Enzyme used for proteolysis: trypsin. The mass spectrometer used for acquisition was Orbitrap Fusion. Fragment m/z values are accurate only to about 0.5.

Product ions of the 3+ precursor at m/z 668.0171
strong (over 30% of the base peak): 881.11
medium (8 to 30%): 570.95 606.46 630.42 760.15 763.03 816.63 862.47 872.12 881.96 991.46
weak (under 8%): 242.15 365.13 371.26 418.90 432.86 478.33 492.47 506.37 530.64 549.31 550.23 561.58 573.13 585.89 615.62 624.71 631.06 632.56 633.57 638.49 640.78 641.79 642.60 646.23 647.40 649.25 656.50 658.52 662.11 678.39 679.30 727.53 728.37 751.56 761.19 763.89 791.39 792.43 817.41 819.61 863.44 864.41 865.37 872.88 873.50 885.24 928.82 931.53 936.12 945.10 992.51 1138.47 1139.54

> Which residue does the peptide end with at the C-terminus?
K = lysine.

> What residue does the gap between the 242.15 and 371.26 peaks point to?
The residue matching the gap of 129.11 is glutamate (E), residue mass 129.04.

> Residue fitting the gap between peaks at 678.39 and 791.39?
Taking the difference yields 113.00, in agreement with leucine or isoleucine (L/I), residue mass 113.08.

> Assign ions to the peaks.
365.13 = y3, 478.33 = y4, 549.31 = y5, 678.39 = y6, 791.39 = y7, 862.47 = y8, 991.46 = y9, 1138.47 = y10, 638.49 = y11^2, 760.15 = y13^2, 816.63 = y14^2, 881.11 = y15^2, 945.10 = y16^2, 630.42 = y16^3, 242.15 = b2, 371.26 = b3, 864.41 = b7, 506.37 = b8^2, 570.95 = b9^2, 606.46 = b10^2, 763.03 = b13^2, 819.61 = b14^2, 872.12 = y15-H2O^2, 550.23 = y5 isotope, 679.30 = y6 isotope, 792.43 = y7 isotope, 863.44 = y8 isotope, 865.37 = b7 isotope, 992.51 = y9 isotope, 1139.54 = y10 isotope

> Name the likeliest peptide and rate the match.
LKEINEHFEALEAIMSK, 0.99

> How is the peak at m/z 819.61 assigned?
m/z: 819.61 | Ion: b14^2 | Description: the first 14 residues (LKEINEHFEALEAI), charge 2+